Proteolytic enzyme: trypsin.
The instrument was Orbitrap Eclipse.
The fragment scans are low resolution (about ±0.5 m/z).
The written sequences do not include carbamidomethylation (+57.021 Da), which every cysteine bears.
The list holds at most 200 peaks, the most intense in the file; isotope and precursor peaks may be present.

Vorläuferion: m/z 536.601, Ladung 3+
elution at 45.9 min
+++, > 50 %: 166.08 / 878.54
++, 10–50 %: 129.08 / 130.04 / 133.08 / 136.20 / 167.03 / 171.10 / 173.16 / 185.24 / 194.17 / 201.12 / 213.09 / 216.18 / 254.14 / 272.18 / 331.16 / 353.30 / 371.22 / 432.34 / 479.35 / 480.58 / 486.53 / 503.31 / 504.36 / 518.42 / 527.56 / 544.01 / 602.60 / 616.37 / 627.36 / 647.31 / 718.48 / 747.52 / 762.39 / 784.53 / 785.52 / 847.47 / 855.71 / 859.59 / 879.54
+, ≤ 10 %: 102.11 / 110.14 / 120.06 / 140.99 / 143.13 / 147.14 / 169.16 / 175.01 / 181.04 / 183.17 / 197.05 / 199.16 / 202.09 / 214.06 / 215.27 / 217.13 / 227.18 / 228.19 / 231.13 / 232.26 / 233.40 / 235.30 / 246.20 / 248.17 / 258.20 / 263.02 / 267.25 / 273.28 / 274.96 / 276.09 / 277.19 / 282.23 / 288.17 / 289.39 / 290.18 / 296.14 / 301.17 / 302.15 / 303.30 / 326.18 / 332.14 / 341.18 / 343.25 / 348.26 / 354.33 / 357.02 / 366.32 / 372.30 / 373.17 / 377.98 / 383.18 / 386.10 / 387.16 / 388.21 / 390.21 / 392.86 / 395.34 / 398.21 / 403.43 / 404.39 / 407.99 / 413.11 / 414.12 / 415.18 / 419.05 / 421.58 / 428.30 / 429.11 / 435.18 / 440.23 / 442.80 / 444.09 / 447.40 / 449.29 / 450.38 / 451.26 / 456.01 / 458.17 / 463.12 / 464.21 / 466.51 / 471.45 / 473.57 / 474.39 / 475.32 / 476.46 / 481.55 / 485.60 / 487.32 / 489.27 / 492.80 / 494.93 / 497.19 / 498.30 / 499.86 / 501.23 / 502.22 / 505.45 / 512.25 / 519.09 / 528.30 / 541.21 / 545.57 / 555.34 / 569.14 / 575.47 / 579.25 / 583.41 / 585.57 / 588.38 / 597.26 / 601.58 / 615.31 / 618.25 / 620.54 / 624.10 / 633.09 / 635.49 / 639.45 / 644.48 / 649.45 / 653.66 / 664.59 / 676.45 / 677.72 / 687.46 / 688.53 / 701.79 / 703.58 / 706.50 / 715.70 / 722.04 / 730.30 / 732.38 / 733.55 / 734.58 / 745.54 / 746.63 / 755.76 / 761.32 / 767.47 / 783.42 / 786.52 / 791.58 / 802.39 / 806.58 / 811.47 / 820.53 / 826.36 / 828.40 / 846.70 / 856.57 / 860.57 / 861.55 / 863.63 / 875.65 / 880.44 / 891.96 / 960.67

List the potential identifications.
{"QM(ox)QVLETCVATVGR": 0.99}

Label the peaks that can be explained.
166.08 y3++
503.31 y5+ or b4+
432.34 y4+ or y8++
616.37 b5+
331.16 y3+
762.39 y7+
863.63 y8+
497.19 y9++
745.54 b6+

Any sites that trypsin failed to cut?
No missed sites.

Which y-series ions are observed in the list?
y3, y7, y8 and y9.

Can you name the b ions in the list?
b5 and b6.